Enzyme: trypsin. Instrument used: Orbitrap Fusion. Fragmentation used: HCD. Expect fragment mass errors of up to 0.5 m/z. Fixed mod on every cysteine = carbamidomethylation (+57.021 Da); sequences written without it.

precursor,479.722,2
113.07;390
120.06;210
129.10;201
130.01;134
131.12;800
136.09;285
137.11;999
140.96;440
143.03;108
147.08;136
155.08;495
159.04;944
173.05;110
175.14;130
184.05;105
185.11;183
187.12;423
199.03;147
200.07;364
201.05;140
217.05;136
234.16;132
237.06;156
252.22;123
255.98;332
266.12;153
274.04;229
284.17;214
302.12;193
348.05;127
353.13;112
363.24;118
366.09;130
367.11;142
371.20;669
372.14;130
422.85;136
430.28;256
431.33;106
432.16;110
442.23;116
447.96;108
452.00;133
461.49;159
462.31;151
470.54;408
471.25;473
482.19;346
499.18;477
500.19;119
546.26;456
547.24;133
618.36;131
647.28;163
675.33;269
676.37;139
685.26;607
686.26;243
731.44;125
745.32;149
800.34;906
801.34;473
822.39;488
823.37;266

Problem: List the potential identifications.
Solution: GTDWQSEK[Label:13C(6)15N(2)]
Confidence: very high

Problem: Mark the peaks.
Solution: 155.08 y1 | 284.17 y2 | 371.20 y3 | 499.18 y4 | 685.26 y5 | 800.34 y6 | 274.04 b3 | 675.33 b6 | 137.11 y1-H2O | 266.12 y2-H2O | 353.13 y3-H2O | 140.96 b2-H2O | 255.98 b3-H2O | 131.12 a2 | 432.16 a4 | 647.28 a6 | 442.23 b4-H2O or y7-H2O++ | 470.54 parent-H2O++ | 372.14 y3 isotope | 500.19 y4 isotope | 676.37 b6 isotope | 686.26 y5 isotope | 801.34 y6 isotope

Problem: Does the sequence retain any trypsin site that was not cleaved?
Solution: There are none.

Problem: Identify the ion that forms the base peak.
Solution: You are looking at y1-H2O at m/z 137.11, which corresponds to the last residue (K), charge 1+ after loss of water.